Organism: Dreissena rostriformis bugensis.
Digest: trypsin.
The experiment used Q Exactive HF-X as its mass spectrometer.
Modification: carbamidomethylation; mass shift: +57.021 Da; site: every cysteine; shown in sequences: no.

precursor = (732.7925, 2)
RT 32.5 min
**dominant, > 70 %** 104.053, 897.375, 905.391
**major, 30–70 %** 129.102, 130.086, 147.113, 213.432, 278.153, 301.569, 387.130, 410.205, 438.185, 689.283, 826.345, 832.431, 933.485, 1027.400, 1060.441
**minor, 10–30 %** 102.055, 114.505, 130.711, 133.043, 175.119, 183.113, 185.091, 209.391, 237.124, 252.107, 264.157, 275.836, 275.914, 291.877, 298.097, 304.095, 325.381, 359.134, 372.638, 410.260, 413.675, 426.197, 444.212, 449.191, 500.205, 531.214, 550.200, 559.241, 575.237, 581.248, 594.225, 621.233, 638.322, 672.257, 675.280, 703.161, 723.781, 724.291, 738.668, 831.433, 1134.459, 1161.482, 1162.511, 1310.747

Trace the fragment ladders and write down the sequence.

Charge 2+ and m/z 732.7925 put the neutral mass of the precursor at 1463.570 Da.

Stepping through the y ions from the C-terminus, beginning from water plus a proton (19.018):
y1 147.113: +128.095 = K
y2 278.153: +131.040 = M
y3 438.185: +160.032 = C(+57.02)
y4 575.237: +137.052 = H
y5 689.283: +114.046 = N
y6 826.345: +137.062 = H
y7 897.375: +71.030 = A
y8 1060.441: +163.066 = Y
y9 1161.482: +101.041 = T
From the last y ion to the intact peptide (MH+): 303.10 = an open gap

b series | from N-terminus | start H+ (1.007):
b ion 304.095: +303.088 = an open gap
b ion 1027.400: +723.305 = an open gap
The gap from the last b ion to the whole peptide (MH+, less water) is 419.17, which corresponds to an open gap

Putting the steps together: (303.088 Da)TYAHNHCMK. This is not a full sequence.

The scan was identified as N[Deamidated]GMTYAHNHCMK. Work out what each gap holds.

303.088: N[Deamidated]GM, 303.089 by calculation
Total: 1463.574 Da calculated, 1463.570 Da from the precursor.

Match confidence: 99%
Fragment assignments: 104.053 imm. M | 129.102 y1-H2O | 130.086 y1-NH3 | 133.043 imm. C(cam) | 147.113 y1 | 252.107 HN internal | 278.153 y2 | 298.097 HC internal | 304.095 b3 | 387.130 b4-H2O | 413.675 y6 2+ | 438.185 y3 | 449.191 y7 2+ | 550.200 b5-H2O | 575.237 y4 | 581.248 y9 2+ | 594.225 b10 2+ | 621.233 b6-H2O | 672.257 y5-NH3 | 675.280 y11 2+ | 689.283 y5 | 723.781 precursor-H2O 2+ | 826.345 y6 | 897.375 y7 | 1027.400 b9 | 1060.441 y8 | 1161.482 y9